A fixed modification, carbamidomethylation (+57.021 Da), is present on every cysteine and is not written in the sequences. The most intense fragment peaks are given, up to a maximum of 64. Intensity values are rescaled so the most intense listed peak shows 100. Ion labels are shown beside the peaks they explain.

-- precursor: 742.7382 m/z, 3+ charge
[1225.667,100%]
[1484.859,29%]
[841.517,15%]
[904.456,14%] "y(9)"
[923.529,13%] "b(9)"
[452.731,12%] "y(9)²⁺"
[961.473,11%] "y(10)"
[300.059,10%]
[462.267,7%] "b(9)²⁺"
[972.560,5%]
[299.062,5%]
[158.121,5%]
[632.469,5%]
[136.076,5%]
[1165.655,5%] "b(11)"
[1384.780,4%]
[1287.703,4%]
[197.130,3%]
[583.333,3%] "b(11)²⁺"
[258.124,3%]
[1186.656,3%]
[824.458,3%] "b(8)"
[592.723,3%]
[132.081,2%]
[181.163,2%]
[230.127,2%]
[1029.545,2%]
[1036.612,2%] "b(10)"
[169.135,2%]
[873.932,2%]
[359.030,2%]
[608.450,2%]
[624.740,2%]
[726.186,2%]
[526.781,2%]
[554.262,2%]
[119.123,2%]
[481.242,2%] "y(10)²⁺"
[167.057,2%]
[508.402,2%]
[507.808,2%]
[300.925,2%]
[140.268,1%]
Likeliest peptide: AALRPTDVVLEVGPGTGNMTVK at M+1
Estimated probability: 90%
Mods: none | Elemental formula: C96H165N27O31S | Theoretical neutral mass: 2224.1886 Da | Cleavages seen: 6 of 21

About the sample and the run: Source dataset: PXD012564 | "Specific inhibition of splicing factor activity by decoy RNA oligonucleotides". Sample source (organism): Homo sapiens. The sample: strain: HEK293; material: nuclear extract; extract: biotinylated RNA oligonucleotide pull-down. The peptides come from proteins digested with trypsin. Note that the instrument was Q Exactive. Fragment m/z values are singly charged equivalents where a charge could be assigned, and as recorded otherwise.